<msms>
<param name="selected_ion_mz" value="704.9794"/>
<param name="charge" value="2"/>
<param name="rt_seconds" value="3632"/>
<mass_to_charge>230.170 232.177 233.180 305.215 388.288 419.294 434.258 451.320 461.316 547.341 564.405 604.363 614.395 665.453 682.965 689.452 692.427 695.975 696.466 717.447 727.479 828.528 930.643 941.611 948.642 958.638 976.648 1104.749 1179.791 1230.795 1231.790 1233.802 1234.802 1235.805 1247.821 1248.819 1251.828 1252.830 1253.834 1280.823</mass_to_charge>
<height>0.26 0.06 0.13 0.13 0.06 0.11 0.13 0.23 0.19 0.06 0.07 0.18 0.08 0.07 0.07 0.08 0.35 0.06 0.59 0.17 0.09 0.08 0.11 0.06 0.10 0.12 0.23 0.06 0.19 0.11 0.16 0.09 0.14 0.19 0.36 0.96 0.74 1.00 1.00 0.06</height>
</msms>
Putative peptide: [TMTpro]-RGILTLK[TMTpro], 99%
Mods: a TMTpro tag on the N-terminus and a TMTpro tag on K7 | Elemental formula: C52[13C]14H119N13[15N]4O15 | Calculated mass: 1407.9423 Da | Precursor mass error: +1.4 ppm | Share of listed intensity explained: 22% | Bonds covered: 4 of 6 | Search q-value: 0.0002 | Order taken from the database: G2-L4
Assignments: 696.47: p-NH3(2+), 451.32: y1, 461.32: b1, 305.22: tag ion, 958.64: b6, 930.64: a6, 948.64: y6, 727.48: b4-NH3, 614.40: b3-NH3, 828.53: b5-NH3, 665.45: y3, 564.41: y2, 695.98: p-H2O(2+), 941.61: b6-NH3

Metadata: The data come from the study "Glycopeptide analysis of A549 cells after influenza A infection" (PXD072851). Experimental condition: organism: Homo sapiens; influenza A virus; strain: A549; material: cells; fraction: F13. Digestion of the proteins employed trypsin. Ion dissociation was performed by HCD.